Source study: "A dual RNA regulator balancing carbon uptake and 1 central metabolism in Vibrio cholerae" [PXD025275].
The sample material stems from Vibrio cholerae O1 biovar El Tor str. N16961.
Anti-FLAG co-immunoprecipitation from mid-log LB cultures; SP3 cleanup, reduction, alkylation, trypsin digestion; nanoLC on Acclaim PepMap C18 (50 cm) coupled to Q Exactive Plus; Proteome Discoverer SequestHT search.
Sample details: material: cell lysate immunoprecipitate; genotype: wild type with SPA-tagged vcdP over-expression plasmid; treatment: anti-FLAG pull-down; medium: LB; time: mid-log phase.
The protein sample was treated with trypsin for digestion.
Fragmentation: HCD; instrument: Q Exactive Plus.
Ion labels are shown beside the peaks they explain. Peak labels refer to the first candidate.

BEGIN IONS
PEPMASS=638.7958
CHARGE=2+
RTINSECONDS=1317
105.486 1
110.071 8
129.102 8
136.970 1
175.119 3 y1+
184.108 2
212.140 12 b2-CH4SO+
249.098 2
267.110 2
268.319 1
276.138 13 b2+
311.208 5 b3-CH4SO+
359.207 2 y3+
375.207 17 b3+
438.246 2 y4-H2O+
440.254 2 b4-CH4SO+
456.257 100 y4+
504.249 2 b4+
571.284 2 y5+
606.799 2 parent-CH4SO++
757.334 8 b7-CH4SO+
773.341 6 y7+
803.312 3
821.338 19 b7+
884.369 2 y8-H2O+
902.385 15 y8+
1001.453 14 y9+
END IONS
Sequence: M(+15.99)KVESDDPPSR
How sure: 99%
Chemical formula: C51H85N15O21S | Theoretical neutral mass: 1275.5765 Da | Residues whose order the peaks leave open: M1-K2, S5-D6, P9-S10